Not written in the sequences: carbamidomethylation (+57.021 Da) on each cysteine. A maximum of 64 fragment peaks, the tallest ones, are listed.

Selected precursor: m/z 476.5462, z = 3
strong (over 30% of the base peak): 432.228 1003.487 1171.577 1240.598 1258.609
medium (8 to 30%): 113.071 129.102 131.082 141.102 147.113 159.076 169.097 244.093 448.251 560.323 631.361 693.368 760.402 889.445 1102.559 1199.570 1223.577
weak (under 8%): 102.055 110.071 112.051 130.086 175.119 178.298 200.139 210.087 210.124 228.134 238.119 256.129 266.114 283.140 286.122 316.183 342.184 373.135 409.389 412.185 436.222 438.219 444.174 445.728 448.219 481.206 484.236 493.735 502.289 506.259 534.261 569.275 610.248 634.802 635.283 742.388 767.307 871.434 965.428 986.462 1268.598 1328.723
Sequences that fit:
1) ASS[Phospho]VNEEAKPGMK	0.98
Modifications: phosphorylation on S3
Molecular formula: C55H95N16O24PS
Calculated mass: 1426.6163 Da
Mass error: +0.3 ppm
Backbone bonds with an ion: 9 of 12
Source protein: SAM domain-containing protein (A0A913YFL7)
Location: 303-315
Stretches of unproven order: A1-S2, P10-M12
Peak identities:
mz,ion
102.055,imm. E
129.102,y1-H2O+
130.086,y1-NH3+
131.082,a2+
147.113,y1+
159.076,b2+
200.139,int. AK
244.093,int. NE
286.122,int. PGM
316.183,y6++
373.135,int. NEE
432.228,y4+
436.222,y8-H2O++
444.174,int. NEEA
493.735,y9-NH3++
560.323,y5+
631.361,y6+
635.283,y11++
742.388,y7-H2O+
760.402,y7+
871.434,y8-H2O+
889.445,y8+
986.462,y9-NH3+
1003.487,y9+
1102.559,y10+
1171.577,y11-H3PO4+
1258.609,y12-H3PO4+

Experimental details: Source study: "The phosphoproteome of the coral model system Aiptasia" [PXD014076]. Species sampled: Exaiptasia diaphana. Cleavage enzyme: trypsin. Where isotope peaks gave a fragment's charge, it was converted to its singly charged m/z.